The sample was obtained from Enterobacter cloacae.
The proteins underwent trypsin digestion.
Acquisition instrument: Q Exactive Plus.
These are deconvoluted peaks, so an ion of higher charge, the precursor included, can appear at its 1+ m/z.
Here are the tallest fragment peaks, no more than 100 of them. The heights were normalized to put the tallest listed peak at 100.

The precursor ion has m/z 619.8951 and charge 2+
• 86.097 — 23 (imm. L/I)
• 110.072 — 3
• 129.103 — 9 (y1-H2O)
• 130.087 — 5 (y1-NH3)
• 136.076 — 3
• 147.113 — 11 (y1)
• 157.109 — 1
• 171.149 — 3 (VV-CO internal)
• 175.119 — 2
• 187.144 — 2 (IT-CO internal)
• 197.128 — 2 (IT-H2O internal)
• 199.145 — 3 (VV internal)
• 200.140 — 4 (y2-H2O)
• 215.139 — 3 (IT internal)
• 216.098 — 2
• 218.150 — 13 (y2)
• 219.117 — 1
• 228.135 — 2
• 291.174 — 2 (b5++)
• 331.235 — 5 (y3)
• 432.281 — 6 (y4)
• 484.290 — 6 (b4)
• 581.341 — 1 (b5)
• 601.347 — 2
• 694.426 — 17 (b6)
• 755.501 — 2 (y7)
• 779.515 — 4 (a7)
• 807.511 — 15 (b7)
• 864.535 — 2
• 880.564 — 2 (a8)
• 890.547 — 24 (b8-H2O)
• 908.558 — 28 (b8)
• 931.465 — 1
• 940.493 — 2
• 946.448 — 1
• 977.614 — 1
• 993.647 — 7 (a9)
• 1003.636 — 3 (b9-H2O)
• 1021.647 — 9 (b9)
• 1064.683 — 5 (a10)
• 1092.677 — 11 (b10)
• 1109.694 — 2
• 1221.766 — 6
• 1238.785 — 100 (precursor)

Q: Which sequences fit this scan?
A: RVVEPLITLAK, 99%

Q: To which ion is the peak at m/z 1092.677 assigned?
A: m/z: 1092.677 | Ion: b10 | Description: the first 10 residues (RVVEPLITLA), charge 1+